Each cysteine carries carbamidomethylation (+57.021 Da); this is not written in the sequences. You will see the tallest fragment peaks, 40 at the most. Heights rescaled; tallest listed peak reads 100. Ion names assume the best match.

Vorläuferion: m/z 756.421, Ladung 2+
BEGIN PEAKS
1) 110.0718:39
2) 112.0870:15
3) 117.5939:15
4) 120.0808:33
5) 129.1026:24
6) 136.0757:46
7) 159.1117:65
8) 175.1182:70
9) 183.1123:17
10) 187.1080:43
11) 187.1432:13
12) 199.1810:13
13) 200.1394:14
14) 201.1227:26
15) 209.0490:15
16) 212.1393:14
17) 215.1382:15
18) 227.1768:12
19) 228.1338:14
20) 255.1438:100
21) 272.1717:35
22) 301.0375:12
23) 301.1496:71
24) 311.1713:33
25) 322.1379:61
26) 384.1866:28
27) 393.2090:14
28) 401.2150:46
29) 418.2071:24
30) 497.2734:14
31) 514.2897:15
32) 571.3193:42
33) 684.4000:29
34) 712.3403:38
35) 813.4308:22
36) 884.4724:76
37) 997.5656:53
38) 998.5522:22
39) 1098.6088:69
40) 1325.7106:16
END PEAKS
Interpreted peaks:
- imm R-NH3, 112.0870
- a(2), 159.1117
- y(1), 175.1182
- b(2), 187.1080
- int. LT-CO, 187.1432
- int. NL-CO, 200.1394
- int. LT, 215.1382
- int. NL, 228.1338
- b(3), 301.1496
- y(3)-NH3, 384.1866
- y(3), 401.2150
- b(5)-H2O, 497.2734
- y(4), 514.2897
- y(5), 571.3193
- y(6), 684.4000
- y(7), 813.4308
- y(8), 884.4724
- y(9), 997.5656
- b(10), 998.5522
- y(10), 1098.6088
Best match: SVNLTLAELGLPER, near certain
PTMs: none | Chemical formula: C66H114N18O22 | Backbone bonds with an ion: 11 of 13 | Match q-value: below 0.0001 | Protein: phosphoglycolate phosphatase (NITMOv2_4604, A0A0K2GJ61) | Location: 28-41 | Taxon: Nitrospira moscoviensis | Order not shown by the fragments: S1-V2, P12-E13

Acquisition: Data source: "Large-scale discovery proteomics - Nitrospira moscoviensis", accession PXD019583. Derived from Nitrospira moscoviensis. Proteolysis: trypsin. The experiment used Q Exactive as its mass spectrometer.